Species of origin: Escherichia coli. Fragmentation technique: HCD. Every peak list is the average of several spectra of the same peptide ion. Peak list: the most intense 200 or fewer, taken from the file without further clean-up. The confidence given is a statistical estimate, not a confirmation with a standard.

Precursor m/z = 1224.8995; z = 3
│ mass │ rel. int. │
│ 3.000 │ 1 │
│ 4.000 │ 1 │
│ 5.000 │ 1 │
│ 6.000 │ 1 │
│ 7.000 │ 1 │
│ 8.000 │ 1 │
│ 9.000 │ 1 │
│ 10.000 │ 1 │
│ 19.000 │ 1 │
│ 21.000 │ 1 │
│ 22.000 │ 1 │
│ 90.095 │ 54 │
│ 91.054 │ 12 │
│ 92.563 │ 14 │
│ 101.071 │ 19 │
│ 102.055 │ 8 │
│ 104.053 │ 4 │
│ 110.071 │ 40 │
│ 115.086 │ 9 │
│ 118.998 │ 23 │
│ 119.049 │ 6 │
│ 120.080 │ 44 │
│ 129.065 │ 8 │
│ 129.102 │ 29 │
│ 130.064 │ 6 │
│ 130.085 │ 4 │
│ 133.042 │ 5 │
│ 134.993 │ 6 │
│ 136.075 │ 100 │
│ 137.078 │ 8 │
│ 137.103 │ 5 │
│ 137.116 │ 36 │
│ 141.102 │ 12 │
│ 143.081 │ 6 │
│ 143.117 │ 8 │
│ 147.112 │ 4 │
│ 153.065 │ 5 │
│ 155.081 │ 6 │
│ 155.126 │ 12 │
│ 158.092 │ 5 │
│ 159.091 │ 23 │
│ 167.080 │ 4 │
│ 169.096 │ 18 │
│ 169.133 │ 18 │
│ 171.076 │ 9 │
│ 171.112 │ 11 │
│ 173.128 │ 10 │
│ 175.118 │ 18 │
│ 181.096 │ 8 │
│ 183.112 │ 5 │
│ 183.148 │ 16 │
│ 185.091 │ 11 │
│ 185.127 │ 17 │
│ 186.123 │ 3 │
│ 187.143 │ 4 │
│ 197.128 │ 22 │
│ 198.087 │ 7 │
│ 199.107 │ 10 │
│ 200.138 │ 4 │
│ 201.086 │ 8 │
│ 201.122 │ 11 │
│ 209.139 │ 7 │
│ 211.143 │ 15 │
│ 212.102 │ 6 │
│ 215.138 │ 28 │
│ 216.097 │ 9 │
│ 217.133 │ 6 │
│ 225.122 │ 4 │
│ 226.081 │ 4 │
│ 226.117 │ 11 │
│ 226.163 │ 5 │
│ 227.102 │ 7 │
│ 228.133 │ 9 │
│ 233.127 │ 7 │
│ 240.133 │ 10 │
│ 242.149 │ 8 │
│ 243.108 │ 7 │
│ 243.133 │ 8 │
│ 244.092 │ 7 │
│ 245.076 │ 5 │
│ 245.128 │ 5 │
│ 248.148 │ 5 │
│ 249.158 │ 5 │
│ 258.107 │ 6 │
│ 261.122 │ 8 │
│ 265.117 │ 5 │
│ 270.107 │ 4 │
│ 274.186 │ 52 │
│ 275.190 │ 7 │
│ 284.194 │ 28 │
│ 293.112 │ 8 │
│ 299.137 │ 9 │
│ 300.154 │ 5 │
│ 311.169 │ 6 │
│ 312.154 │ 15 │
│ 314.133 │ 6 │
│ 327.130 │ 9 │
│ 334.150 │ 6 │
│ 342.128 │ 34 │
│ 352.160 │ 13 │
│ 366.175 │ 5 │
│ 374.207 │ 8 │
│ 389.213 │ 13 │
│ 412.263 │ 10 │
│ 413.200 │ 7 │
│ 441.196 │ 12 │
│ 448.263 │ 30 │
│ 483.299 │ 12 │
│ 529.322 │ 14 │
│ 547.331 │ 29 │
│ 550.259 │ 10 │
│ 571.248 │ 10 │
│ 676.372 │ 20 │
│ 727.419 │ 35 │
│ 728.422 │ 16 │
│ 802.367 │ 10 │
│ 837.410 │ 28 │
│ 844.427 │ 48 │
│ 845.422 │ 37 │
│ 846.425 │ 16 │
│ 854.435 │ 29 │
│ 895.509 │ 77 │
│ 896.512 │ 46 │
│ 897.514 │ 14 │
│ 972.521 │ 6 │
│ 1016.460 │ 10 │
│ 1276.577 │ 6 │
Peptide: EIPDEVHVDPYLCTYYYEIN[Deamidated]N[Deamidated]QKPPFNDVR
Confidence: 60%
Identified fragments:
immonium Q 101.071
a1 102.055
immonium H 110.071
immonium F 120.080
immonium Y 136.075
immonium Y iso1 137.078
y1-NH3 158.092
y1 175.118
a2 215.138
b2-H2O 225.122
b2 243.133
y2 274.186
y2 iso1 275.190
internal-VDP 312.154
internal-PDE 342.128
internal-HVD 352.160
internal-EVH 366.175
internal-PYL 374.207
y3 389.213
internal-PDEV 441.196
internal-PPFND 571.248
b7-H2O 802.367
y7 844.427
y7 iso1 845.422
y7 iso2 846.425
y8 972.521
b9-H2O 1016.460
b11-H2O 1276.577